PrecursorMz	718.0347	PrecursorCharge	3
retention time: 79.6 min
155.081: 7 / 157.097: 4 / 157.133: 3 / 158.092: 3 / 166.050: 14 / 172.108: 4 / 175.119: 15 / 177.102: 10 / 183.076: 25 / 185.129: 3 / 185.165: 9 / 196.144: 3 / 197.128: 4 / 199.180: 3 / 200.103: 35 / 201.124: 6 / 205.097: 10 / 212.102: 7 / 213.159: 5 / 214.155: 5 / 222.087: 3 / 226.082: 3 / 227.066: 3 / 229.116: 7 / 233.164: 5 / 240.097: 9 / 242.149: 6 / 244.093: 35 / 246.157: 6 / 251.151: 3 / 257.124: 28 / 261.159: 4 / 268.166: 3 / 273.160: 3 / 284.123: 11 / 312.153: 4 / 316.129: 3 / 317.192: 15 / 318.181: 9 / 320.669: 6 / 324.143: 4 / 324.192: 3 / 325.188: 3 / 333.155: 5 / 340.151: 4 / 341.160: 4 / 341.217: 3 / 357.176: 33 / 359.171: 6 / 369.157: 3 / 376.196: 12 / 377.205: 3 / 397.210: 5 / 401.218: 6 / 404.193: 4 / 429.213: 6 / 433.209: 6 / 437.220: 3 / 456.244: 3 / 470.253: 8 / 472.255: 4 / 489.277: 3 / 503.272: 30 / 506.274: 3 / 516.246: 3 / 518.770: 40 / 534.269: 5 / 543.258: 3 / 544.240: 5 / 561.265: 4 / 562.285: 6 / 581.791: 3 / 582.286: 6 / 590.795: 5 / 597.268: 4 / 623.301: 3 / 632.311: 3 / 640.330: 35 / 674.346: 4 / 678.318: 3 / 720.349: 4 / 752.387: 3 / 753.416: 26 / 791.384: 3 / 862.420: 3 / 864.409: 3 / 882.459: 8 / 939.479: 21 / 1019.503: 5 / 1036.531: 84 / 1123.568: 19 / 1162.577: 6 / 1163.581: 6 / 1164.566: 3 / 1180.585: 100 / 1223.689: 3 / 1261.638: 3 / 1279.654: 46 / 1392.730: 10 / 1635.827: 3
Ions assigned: 155.081 PG internal, 157.097 VG internal, 158.092 y1-17, 172.108 a2, 175.119 y1, 177.102 GF-28 internal, 183.076 b2-17, 185.165 LV-28 internal, 200.103 b2, 201.124 ID-28 internal, 205.097 GF internal, 213.159 LV internal, 214.155 QL-28 internal, 229.116 ID internal, 233.164 FI-28 internal, 240.097 b3-17, 242.149 QL internal, 244.093 DQ internal, 246.157 y2, 251.151 LH internal, 257.124 b3, 261.159 FI internal, 284.123 PGE internal, 312.153 y5-17^2+, 317.192 y3, 318.181 GFI internal, 320.669 y5^2+, 324.143 HW internal, 333.155 QGF internal, 341.217 QLV internal, 357.176 IDQ internal, 376.196 a4, 397.210 PGEL internal, 404.193 b4, 433.209 GFID internal, 456.244 DQLV internal, 503.272 y4, 518.770 y9^2+, 534.269 PGELH internal, 562.285 y10^2+, 581.791 y11-18^2+, 582.286 y11-17^2+, 590.795 y11^2+, 623.301 y5-17, 640.330 y5, 720.349 PGELHW internal, 752.387 y14-17^2+, 753.416 y6, 882.459 y7, 939.479 y8, 1019.503 y9-17, 1036.531 y9, 1123.568 y10, 1162.577 y11-18, 1163.581 y11-18 13C, 1180.585 y11, 1261.638 y12-18, 1279.654 y12, 1392.730 y13, 1635.827 y15
Likeliest peptide: AQGFIDQLVGSPGELHWAAR [99%]
Modified residues: none
Monoisotopic mass: 2151.0861 Da
Share of listed intensity explained: 84%
Observed mass: 2151.082 Da
Residues the ladder does not order: A1-Q2, D6-Q7

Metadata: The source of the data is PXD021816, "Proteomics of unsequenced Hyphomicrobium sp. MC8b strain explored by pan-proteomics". Species: Hyphomicrobium sp. MC8b. Experimental condition: strain: MC8b; material: cells; medium: mineral minimal medium; time: exponential phase; genome: PRJEB40967. Protease used: trypsin. Acquisition instrument: Q Exactive HF.